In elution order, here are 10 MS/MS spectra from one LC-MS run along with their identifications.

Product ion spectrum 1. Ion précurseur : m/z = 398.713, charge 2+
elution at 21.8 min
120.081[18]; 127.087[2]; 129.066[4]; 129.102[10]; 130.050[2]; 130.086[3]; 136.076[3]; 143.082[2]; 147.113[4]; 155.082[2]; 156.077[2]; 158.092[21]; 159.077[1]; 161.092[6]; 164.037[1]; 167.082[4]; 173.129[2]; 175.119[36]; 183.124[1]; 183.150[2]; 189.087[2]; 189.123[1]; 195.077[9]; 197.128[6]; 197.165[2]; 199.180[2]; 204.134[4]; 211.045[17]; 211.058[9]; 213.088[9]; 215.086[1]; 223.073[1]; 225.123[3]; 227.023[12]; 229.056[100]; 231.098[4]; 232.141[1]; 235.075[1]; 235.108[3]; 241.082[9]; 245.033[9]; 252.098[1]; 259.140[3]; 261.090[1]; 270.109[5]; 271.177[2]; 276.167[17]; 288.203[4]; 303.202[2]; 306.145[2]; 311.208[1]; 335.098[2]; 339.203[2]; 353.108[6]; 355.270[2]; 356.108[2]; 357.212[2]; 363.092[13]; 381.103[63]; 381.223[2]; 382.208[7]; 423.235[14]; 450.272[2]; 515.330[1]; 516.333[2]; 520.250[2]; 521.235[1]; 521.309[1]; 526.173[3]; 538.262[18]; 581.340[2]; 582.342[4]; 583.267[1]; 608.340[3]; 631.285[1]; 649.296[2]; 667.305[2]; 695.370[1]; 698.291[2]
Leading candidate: TSSAFVGK
Confidence: 90%
Mods: none
Chemical formula: C35H57N9O12
Calculated mass: 795.4127 Da
From protein: 26S proteasome non-ATPase regulatory subunit 1 (PSMD1, Q99460)
Taxon: Homo sapiens
Stretches of unproven order: none
What each peak is:
120.081 immonium F
129.102 y1-H2O
161.092 a2
204.134 y2
147.113 y1
608.340 y6
130.086 y1-NH3
303.202 y3
450.272 y4
189.087 b2
695.370 y7
521.309 y5

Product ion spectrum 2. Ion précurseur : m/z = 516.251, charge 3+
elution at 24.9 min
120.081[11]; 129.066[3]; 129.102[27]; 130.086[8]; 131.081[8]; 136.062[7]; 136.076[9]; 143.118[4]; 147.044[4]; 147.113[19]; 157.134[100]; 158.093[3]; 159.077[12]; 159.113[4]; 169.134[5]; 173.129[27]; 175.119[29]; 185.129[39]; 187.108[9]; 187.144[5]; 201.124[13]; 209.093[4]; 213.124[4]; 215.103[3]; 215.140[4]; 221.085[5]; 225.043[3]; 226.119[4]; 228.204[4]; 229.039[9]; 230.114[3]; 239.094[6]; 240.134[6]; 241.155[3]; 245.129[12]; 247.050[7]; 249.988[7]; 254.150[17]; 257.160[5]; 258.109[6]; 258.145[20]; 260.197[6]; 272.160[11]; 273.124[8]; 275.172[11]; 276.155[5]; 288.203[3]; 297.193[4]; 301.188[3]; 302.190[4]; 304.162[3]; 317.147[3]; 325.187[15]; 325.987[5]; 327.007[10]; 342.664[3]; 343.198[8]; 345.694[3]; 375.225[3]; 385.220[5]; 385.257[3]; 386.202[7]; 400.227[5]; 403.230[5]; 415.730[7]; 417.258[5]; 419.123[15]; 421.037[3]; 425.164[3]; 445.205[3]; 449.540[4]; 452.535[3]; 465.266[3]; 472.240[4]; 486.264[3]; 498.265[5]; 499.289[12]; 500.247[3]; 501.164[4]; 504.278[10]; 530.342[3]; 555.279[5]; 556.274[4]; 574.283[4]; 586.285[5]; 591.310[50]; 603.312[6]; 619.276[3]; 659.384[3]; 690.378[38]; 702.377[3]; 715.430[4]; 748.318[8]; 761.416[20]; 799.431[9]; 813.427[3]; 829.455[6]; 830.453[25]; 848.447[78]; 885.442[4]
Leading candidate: KDVEM(ox)EPVQQAEK
Confidence: 90%
Mods: oxidation on M5
Chemical formula: C64H107N17O25S
Calculated mass: 1545.7345 Da
From protein: Rho-associated protein kinase 1 (ROCK1, Q13464)
Taxon: Homo sapiens
Stretches of unproven order: K1-V3, Q9-A11
What each peak is:
129.102 y1-H2O
258.145 y2-H2O
147.113 y1
325.187 b3-H2O
799.431 y7
748.318 b6
130.086 y1-NH3
343.198 b3
603.312 y5
276.155 y2
586.285 y5-NH3
555.279 b5-CH4SO
226.119 b2-H2O
472.240 b4
619.276 b5
702.377 y6

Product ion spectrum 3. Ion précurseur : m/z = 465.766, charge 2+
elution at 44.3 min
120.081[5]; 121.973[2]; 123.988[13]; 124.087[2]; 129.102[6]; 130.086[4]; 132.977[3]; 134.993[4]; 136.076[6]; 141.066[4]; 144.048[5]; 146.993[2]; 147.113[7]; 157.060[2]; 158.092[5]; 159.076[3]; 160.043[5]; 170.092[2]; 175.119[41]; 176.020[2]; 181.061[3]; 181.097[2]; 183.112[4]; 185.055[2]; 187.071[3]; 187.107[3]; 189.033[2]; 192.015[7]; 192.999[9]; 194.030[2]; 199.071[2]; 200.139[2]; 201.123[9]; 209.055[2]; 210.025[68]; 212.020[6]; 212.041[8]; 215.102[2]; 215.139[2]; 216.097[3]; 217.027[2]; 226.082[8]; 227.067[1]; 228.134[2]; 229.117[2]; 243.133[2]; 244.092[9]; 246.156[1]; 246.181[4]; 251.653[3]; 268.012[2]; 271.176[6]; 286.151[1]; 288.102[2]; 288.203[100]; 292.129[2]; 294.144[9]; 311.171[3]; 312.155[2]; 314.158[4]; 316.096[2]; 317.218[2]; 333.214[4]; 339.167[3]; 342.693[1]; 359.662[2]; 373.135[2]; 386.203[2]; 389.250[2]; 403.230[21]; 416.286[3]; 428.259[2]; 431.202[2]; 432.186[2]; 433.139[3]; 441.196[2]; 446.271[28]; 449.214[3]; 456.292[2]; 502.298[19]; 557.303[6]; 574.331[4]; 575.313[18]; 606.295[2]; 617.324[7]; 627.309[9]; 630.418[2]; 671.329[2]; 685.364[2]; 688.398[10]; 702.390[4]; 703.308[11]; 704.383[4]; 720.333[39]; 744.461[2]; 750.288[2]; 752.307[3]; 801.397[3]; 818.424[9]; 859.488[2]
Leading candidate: ADNTLVAVK
Confidence: 90%
Mods: none
Chemical formula: C40H71N11O14
Calculated mass: 929.5182 Da
From protein: Tyrosine-protein kinase Fes/Fps (FES, P07332)
Taxon: Homo sapiens
Stretches of unproven order: T4-L5
What each peak is:
147.113 y1
129.102 y1-H2O
246.181 y2
130.086 y1-NH3
159.076 a2
187.071 b2
416.286 y4
317.218 y3
630.418 y6
744.461 y7
859.488 y8

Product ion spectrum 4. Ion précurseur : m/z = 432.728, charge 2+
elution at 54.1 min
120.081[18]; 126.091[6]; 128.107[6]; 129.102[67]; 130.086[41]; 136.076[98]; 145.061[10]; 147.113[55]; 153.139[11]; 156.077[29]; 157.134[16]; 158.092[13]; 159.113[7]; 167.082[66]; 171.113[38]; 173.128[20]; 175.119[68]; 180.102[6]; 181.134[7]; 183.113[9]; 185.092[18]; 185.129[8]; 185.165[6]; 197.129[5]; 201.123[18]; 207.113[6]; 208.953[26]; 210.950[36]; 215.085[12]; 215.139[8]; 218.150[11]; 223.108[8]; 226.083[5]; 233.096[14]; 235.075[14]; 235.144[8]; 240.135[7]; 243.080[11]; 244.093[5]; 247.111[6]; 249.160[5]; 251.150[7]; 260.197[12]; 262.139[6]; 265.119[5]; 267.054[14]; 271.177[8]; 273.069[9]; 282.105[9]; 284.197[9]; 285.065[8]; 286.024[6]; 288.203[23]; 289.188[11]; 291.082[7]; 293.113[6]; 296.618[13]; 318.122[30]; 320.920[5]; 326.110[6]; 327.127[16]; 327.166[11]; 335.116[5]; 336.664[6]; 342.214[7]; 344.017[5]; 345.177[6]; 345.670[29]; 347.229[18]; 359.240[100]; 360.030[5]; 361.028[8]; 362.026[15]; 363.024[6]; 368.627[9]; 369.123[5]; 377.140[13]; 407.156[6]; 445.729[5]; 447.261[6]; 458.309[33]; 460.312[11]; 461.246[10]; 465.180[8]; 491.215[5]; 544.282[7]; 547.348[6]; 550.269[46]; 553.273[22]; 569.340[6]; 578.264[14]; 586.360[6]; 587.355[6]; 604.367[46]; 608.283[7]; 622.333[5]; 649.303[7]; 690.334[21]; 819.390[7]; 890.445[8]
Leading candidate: EMGSLSIK
Confidence: 90%
Mods: none
Chemical formula: C36H65N9O13S
Calculated mass: 863.4423 Da
From protein: Serine/threonine-protein kinase 10 (STK10, O94804)
Taxon: Homo sapiens
Stretches of unproven order: E1-M2
What each peak is:
129.102 y1-H2O
147.113 y1
604.367 y6
130.086 y1-NH3
347.229 y3
233.096 a2
260.197 y2
460.312 y4
243.080 b2-H2O
586.360 y6-H2O
547.348 y5

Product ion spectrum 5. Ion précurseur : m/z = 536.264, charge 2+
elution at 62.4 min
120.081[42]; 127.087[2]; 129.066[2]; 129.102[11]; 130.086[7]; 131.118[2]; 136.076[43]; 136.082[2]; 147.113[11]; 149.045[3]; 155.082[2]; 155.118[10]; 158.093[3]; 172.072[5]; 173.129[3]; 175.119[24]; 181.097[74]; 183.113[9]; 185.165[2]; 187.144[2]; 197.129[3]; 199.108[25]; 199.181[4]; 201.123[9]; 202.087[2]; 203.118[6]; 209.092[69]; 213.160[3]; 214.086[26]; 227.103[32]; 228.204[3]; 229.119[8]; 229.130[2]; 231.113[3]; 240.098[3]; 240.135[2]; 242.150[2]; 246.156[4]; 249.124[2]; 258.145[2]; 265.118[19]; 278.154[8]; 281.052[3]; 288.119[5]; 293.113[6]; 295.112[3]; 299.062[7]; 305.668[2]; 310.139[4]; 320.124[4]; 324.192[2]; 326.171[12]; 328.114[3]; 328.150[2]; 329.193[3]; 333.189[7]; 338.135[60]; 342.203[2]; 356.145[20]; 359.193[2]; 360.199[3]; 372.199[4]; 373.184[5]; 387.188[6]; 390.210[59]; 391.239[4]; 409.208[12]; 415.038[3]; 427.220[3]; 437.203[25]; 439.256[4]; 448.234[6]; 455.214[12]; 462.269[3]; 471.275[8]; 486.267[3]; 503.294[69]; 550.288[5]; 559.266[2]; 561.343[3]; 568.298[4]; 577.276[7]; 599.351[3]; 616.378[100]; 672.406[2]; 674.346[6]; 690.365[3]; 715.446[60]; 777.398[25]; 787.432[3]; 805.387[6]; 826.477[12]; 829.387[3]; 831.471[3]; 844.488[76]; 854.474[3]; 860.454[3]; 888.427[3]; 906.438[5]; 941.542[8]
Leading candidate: FM(ox)SEAVIMK
Confidence: 90%
Mods: oxidation on M2
Chemical formula: C47H78N10O14S2
Calculated mass: 1070.5140 Da
From protein: Protein-tyrosine kinase 2-beta (PTK2B, Q14289)
Taxon: Homo sapiens
Stretches of unproven order: F1-M2, S3-E4, A5-V6
What each peak is:
120.081 immonium F
147.113 y1
129.102 y1-H2O
278.154 y2
130.086 y1-NH3
906.438 y8-H2O
391.239 y3
295.112 b2
231.113 b2-CH4SO
860.454 y8-CH4SO
561.343 y5

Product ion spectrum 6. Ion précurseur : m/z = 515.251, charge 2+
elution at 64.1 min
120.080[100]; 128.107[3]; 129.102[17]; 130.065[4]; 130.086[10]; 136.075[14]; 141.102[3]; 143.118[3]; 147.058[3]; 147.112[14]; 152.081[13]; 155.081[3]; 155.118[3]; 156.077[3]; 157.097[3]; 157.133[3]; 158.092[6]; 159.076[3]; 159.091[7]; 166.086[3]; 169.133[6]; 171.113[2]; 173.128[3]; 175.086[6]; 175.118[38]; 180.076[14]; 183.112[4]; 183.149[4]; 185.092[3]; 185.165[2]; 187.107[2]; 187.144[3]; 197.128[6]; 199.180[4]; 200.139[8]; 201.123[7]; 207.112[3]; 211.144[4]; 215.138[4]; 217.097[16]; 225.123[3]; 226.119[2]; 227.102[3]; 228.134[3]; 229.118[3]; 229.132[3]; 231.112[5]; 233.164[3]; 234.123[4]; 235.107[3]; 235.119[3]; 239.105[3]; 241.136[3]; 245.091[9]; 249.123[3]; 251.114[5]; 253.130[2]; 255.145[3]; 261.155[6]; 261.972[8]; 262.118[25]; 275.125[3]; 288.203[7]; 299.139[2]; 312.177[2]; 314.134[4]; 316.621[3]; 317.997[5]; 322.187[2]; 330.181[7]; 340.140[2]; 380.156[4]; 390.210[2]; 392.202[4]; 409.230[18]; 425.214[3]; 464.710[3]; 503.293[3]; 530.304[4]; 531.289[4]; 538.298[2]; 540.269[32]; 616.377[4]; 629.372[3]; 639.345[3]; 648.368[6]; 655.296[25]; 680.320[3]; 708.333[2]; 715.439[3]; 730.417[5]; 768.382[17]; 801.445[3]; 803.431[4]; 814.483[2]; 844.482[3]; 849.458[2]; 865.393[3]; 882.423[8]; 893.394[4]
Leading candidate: FNIDMPHR
Confidence: 99%
Mods: none
Chemical formula: C45H68N14O12S
Calculated mass: 1028.4862 Da
From protein: Protein kinase C delta type (PRKCD, Q05655)
Taxon: Homo sapiens
Stretches of unproven order: none
What each peak is:
120.080 immonium F
175.118 y1
540.269 y4
655.296 y5
262.118 b2
409.230 y3
768.382 y6
245.091 b2-NH3
200.139 int. NI-CO
882.423 y7
201.123 int. ID-CO
158.092 y1-NH3
392.202 y3-NH3
234.123 a2
235.119 int. PH
228.134 int. NI
229.118 int. ID
865.393 y7-NH3
312.177 y2

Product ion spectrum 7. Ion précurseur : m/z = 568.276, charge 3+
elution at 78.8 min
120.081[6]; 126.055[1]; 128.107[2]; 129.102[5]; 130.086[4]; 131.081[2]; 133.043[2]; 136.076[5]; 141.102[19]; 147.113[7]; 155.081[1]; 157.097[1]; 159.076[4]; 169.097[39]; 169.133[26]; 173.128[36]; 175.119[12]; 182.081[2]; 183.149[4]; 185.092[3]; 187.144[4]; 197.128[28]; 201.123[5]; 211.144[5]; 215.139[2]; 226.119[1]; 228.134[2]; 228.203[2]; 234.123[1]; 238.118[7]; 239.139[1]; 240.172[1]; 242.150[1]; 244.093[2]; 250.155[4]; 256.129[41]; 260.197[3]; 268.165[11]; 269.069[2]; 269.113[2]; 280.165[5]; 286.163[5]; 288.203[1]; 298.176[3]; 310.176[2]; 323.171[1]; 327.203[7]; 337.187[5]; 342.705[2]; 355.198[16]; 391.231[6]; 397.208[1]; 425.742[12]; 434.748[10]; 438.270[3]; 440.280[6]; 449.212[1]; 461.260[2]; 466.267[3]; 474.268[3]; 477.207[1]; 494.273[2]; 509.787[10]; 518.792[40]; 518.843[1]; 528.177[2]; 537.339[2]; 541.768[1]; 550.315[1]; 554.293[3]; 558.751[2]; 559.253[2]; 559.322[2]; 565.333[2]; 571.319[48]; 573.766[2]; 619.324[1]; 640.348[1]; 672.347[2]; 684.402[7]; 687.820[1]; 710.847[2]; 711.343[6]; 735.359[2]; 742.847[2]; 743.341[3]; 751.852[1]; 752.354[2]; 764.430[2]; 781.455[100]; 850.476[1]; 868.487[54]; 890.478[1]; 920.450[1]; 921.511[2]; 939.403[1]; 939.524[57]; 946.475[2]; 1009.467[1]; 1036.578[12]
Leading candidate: SLQDLHEEM(ox)AC(cam)ILK
Confidence: 90%
Mods: oxidation on M9 and carbamidomethylation on C11
Chemical formula: C71H119N19O25S2
Calculated mass: 1701.8066 Da
From protein: Tyrosine-protein kinase Fes/Fps (FES, P07332)
Taxon: Homo sapiens
Stretches of unproven order: S1-L2, D4-L5, E7-C11
What each peak is:
173.128 a2
147.113 y1
201.123 b2
129.102 y1-H2O
130.086 y1-NH3
187.144 y3++
260.197 y2
743.341 y12-NH3++
573.766 y9++
752.354 y12++ M+1
133.043 immonium C(cam)
742.847 y12-H2O++
687.820 y11++
541.768 y9-CH4SO++
1009.467 y8
751.852 y12++
Likely interfering peptide: VPASPLPGLER [z=2] - y1 175.119, b2 197.128, b3 268.165, b4 355.198, y4 474.268, b6 565.333, y5 571.319, y6 684.402, y7 781.455, y8 868.487, y9 939.524, y10 1036.578

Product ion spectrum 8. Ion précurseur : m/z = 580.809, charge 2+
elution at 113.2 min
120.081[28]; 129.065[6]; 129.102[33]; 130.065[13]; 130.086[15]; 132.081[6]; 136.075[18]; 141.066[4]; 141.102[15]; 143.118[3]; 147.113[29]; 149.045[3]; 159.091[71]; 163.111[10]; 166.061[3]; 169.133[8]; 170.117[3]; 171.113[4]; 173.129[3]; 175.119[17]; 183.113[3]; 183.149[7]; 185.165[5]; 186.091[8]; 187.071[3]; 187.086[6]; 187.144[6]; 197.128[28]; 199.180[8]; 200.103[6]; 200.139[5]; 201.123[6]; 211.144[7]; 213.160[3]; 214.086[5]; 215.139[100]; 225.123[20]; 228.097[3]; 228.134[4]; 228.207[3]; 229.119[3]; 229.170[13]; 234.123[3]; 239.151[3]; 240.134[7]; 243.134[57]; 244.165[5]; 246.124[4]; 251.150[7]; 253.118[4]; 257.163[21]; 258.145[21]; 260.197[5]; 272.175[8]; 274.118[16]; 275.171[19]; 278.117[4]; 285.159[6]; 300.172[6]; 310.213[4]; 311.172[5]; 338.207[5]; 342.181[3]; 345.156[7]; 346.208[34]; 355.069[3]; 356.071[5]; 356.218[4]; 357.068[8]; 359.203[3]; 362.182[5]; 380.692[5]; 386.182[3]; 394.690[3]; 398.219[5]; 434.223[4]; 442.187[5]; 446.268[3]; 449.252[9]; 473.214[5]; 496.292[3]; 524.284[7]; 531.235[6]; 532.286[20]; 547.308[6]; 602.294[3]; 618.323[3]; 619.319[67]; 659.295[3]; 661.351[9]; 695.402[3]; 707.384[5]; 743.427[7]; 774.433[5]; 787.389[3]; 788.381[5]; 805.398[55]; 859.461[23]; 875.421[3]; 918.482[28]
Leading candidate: ELLWSWAQK
Confidence: 99%
Mods: none
Chemical formula: C56H81N13O14
Calculated mass: 1159.6026 Da
From protein: Interleukin-1 receptor-associated kinase 3 (IRAK3, Q9Y616)
Taxon: Homo sapiens
Stretches of unproven order: E1-L2
What each peak is:
215.139 a2
159.091 immonium W
619.319 y5
243.134 b2
805.398 y6
346.208 y3
129.102 y1-H2O
147.113 y1
918.482 y7
258.145 y2-NH3
225.123 b2-H2O
532.286 y4
275.171 y2
274.118 int. WS
130.086 y1-NH3
272.175 int. LW-CO
524.284 b4-H2O
345.156 int. SWA
531.235 int. WSWA
300.172 int. LW
200.103 int. AQ
338.207 b3-H2O
473.214 int. SWAQ
246.124 int. WS-CO
356.218 b3
386.182 int. WAQ
787.389 y6-H2O
394.690 y6-NH3++
602.294 y5-NH3

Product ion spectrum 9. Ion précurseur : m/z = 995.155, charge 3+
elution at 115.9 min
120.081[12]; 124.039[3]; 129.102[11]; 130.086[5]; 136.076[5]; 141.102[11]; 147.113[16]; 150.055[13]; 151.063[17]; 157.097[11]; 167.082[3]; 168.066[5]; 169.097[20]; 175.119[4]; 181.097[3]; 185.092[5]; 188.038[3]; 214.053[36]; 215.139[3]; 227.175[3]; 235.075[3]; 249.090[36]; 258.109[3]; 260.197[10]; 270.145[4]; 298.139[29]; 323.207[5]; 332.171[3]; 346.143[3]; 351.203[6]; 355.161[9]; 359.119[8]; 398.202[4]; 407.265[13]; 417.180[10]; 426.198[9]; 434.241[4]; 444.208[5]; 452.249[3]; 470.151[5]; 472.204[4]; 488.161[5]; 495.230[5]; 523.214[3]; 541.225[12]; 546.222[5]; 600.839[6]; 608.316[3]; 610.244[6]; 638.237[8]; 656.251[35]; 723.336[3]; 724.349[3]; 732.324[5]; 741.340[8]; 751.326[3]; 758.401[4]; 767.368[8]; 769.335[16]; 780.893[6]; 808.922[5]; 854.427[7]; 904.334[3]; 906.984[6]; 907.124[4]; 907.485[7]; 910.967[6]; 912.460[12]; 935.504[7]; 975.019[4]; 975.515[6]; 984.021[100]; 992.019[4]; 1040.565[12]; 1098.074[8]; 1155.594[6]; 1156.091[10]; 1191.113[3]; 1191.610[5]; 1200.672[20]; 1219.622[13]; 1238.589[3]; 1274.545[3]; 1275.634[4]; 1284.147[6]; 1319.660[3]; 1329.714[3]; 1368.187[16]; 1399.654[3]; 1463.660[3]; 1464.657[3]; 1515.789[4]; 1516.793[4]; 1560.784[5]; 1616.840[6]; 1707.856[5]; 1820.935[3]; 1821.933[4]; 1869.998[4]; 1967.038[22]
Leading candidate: TM(ox)PAEGADDIPGPVTWEPRPENSIFLK
Confidence: 99%
Mods: oxidation on M2
Chemical formula: C133H203N33O43S
Calculated mass: 2982.4433 Da
From protein: Insulin-like growth factor 1 receptor (IGF1R, P08069)
Taxon: Homo sapiens
Stretches of unproven order: T1-M2, P13-V14, P18-I24
What each peak is:
984.021 y17++
249.090 b2
298.139 int. PAE
1967.038 y17
169.097 int. PA
1200.672 y10
1368.187 y25++
147.113 y1
407.265 y3
1219.622 y22++
912.460 y25+++
1040.565 y18++
541.225 int. PAEGAD
120.081 immonium F
129.102 y1-H2O
141.102 int. PA-CO
417.180 b4
1156.091 y20++ M+1
260.197 y2
426.198 int. PAEGA
355.161 int. PAEG
359.119 int. GADD
1098.074 y19++
935.504 y16++
907.485 y15++ M+1
600.839 y10++
975.515 y17-NH3++
1616.840 y13
1284.147 y23++
351.203 int. PGPV
906.984 y15++
1155.594 y20++
130.086 y1-NH3
1191.610 y21++ M+1
444.208 int. ENSI
546.222 b5
185.092 b2-CH4SO
808.922 y13++
975.019 y17-H2O++
1516.793 y12 M+1
1275.634 y23-NH3++
1515.789 y12
1869.998 y16
758.401 y12++
1319.660 y24++
1329.714 y11
258.109 int. AEG
452.249 int. PGPVT
904.334 b9
1191.113 y21++
346.143 b3

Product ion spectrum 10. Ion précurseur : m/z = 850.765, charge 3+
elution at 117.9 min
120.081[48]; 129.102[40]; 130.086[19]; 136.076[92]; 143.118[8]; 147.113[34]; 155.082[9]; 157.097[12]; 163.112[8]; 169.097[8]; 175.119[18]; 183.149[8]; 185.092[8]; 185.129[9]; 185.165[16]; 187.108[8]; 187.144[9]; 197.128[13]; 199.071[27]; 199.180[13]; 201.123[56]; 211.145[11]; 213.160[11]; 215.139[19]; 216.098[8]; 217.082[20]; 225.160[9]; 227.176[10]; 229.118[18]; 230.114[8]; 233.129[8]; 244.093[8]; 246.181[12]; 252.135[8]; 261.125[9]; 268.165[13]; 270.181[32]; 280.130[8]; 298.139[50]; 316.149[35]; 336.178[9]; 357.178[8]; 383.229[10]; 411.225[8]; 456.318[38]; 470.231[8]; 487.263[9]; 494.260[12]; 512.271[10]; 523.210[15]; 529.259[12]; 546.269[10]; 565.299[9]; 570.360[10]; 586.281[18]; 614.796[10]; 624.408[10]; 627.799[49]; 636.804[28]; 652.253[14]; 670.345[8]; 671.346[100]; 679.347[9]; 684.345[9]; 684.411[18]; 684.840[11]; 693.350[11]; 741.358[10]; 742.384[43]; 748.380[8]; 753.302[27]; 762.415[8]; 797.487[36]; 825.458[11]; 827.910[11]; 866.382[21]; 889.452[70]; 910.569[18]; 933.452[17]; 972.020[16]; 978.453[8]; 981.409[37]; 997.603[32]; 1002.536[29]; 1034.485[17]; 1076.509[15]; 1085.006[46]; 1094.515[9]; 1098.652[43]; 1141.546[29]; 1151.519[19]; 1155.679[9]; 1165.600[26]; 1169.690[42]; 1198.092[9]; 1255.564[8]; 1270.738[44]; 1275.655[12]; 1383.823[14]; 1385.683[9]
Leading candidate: YPFQVVHDANTLYIFAPSPQSR
Confidence: 99%
Mods: none
Chemical formula: C119H172N30O33
Calculated mass: 2549.2703 Da
From protein: Tyrosine-protein kinase Tec (TEC, P42680)
Taxon: Homo sapiens
Stretches of unproven order: Y1-P2, F3-A9, P17-S18, P19-S21
What each peak is:
671.346 y6
136.076 immonium Y
889.452 y8
627.799 b11-H2O++
120.081 immonium F
742.384 y7
1002.536 y9
636.804 b11++
1165.600 y10
175.119 y1
586.281 b10++
529.259 b9++
693.350 b12++
684.840 b12-H2O++ M+1
1385.683 b12
684.345 b12-H2O++
336.178 y6++
487.263 y4
261.125 b2
470.231 y4-NH3
233.129 a2
1255.564 b11-NH3
Likely interfering peptide: ESVLTATSILNNPIVK [z=2] - y1 147.113, b2 217.082, y2 246.181, b3 316.149, y4 456.318, y5 570.360, y7 797.487, y8 910.569, y9 997.603, y10 1098.652, y11 1169.690, y12 1270.738, y13 1383.823

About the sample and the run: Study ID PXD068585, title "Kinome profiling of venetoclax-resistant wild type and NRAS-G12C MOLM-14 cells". organism=Homo sapiens. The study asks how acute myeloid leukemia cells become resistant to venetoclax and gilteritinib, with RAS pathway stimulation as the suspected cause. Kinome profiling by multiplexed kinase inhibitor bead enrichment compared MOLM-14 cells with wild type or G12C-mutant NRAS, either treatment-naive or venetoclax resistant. Cell lysates (1 mg protein) enriched on multiplexed kinase inhibitor beads, eluted, reduced/alkylated, trypsin digested, C18 desalted; 120-min C18 nanoLC gradient, Orbitrap DDA (HCD, 20 dependent scans). Sample conditions: strain: MOLM-14; material: cells; genotype: NRAS G12C; extract: multiplexed kinase inhibitor bead enrichment. Peptides were produced with trypsin as the protease. Fragmentation by HCD; spectra measured on Q Exactive HF.